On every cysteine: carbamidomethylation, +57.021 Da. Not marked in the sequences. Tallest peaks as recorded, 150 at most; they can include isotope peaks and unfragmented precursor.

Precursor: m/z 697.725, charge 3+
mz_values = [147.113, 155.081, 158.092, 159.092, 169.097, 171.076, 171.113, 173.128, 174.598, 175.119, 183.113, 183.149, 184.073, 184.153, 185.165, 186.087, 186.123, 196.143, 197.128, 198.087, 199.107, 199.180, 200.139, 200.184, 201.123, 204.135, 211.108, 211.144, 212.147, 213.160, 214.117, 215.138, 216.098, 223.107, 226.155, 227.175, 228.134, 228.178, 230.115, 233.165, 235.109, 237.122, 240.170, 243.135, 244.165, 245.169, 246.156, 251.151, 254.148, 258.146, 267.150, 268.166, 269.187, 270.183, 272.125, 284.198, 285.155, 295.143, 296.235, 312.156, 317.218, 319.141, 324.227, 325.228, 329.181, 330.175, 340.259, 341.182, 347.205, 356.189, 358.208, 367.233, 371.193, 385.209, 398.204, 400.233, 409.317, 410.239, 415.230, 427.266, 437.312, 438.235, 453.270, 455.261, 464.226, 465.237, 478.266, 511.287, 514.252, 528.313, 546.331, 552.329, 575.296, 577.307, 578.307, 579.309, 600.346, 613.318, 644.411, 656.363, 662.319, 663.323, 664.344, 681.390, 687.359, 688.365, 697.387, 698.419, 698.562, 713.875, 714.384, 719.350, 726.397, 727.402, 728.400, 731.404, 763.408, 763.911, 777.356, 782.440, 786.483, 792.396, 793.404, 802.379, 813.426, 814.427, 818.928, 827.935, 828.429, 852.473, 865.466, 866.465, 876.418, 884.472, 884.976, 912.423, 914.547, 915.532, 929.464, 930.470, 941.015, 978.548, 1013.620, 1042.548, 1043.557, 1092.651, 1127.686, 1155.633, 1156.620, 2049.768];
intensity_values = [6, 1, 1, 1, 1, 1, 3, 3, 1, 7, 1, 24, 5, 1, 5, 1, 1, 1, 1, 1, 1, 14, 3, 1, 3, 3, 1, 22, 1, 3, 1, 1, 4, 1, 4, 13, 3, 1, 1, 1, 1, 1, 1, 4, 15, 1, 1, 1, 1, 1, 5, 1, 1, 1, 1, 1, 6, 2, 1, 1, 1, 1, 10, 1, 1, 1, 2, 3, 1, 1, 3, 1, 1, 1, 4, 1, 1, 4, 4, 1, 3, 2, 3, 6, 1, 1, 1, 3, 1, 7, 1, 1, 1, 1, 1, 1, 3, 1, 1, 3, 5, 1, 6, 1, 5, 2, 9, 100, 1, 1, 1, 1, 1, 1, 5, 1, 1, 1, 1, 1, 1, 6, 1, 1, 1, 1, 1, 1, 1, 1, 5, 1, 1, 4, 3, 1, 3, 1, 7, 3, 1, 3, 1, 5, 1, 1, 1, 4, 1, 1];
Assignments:
175.119: y1
246.156: y2
464.226: y4
577.307: y5
664.344: y6
792.396: y7
929.464: y8
465.237: y8(2+)
1042.548: y9
1155.633: y10
656.363: y12(2+)
713.875: y13(2+)
763.408: y14(2+)
827.935: y15(2+)
884.472: y16(2+)
941.015: y17(2+)
211.144: b2
324.227: b3
437.312: b4
158.092: y1-NH3
600.346: y6-CH4SO
728.400: y7-CH4SO
865.466: y8-CH4SO
912.423: y8-NH3
978.548: y9-CH4SO
818.928: y15-H2O(2+)
852.473: y16-CH4SO(2+)
183.149: a2
296.235: a3
409.317: a4
270.183: int GVI
272.125: int VDG
329.181: int QSL
371.193: int VDGV
385.209: int DGVI
453.270: int PILE
184.153: a2 isotope
212.147: b2 isotope
325.228: b3 isotope
578.307: y5 isotope
763.911: y14(2+) isotope
793.404: y7 isotope
828.429: y15(2+) isotope
866.465: y8-CH4SO isotope
884.976: y16(2+) isotope
930.470: y8 isotope
1043.557: y9 isotope
Proposed peptides:
- LPILEVDGVIIHQSLAM[+15.9949]AR (very strong, 99%)
Formula: C93H159N25O27S
Cleavages seen: 15 of 18
Protein match: Hematopoietic prostaglandin D synthase (HPGDS, H0YY59)
Protein's organism: Taeniopygia guttata
Precursor neutral mass: 2090.153 Da

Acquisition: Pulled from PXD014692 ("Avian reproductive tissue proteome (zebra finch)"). Sample organism: Taeniopygia guttata. Experimental condition: run type: fraction series; extract: RIPA buffer protein extract, SDS-PAGE in-gel tryptic digest. Digestion protease: trypsin. The peptide ions were fragmented by HCD; the mass spectrometer was Q Exactive.